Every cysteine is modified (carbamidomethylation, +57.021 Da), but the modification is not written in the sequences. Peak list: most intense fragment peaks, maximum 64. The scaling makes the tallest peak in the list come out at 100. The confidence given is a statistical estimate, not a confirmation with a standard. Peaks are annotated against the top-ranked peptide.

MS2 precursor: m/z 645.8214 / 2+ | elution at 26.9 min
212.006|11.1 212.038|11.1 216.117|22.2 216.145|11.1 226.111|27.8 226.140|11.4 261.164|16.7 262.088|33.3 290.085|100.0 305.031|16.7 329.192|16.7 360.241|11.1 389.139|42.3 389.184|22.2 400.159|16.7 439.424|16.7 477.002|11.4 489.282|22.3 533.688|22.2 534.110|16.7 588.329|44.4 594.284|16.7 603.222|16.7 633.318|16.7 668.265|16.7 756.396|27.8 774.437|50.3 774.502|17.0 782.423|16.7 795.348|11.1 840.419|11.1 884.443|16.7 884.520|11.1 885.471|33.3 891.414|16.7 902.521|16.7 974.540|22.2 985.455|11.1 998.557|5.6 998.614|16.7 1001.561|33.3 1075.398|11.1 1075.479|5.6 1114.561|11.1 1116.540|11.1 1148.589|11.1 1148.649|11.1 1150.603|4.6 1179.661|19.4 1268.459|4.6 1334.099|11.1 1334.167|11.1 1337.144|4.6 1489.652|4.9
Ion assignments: 290.085 b2, 774.437 y7, 588.329 y5, 389.139 b3, 262.088 a2, 885.471 y8-NH3, 1001.561 y9, 756.396 y7-H2O, 489.282 y4, 261.164 y2, 902.521 y8, 360.241 y3, 884.520 y8-H2O
Best match: CEVQSVVEVNK
Reliability: 0.99
Modifications: only the fixed ones; Chemical formula: C53H91N15O20S; Intensity explained: 44%; Bond coverage: 7 of 10; Protein match: Eukaryotic translation initiation factor 3 subunit D (COLO4_31457, A0A1R3H4F0); Protein's organism: Corchorus olitorius; Order not fixed by the main ion series: C1-E2, S5-V6, N10-K11

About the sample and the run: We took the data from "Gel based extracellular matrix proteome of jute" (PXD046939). Origin (species): Corchorus olitorius. Conditions of this sample: strain: O-4; material: seedling. Proteins were cut into peptides with trypsin. Note that the instrument was TripleTOF 6600.